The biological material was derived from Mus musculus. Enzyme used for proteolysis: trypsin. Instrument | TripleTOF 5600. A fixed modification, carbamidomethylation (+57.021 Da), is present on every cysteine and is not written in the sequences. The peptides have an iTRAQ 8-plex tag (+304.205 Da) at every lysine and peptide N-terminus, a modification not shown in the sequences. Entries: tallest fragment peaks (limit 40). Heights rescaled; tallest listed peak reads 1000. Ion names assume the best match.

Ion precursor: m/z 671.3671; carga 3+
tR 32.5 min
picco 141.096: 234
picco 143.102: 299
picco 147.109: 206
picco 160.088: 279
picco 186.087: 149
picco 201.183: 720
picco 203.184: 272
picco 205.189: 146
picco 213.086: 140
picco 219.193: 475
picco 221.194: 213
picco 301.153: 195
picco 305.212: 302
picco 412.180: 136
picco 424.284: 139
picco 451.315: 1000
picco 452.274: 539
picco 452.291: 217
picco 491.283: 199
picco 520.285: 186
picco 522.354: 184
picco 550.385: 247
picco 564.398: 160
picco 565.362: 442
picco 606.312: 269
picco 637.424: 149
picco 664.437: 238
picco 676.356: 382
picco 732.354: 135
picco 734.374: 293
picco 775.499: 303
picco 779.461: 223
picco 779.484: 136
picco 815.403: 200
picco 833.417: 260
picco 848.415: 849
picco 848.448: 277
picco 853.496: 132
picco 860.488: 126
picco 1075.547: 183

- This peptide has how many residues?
  12 amino acid residues.

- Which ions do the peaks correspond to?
  m/z 451.32: y1
m/z 848.42: b4
m/z 305.21: cleaved tag
m/z 734.37: b3
m/z 606.31: b2
m/z 550.39: y2
m/z 491.28: b1
m/z 637.42: y3
m/z 853.50: y5

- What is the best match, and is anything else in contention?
  WDQNPLTSESVK
Certainty: firm, 99%

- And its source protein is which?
  Phosphopentomutase (Pgm2, Q7TSV4), residues 33 to 44.

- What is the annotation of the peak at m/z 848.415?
  That peak, m/z 848.415, is b4: the first 4 residues (WDQN), charge 1+.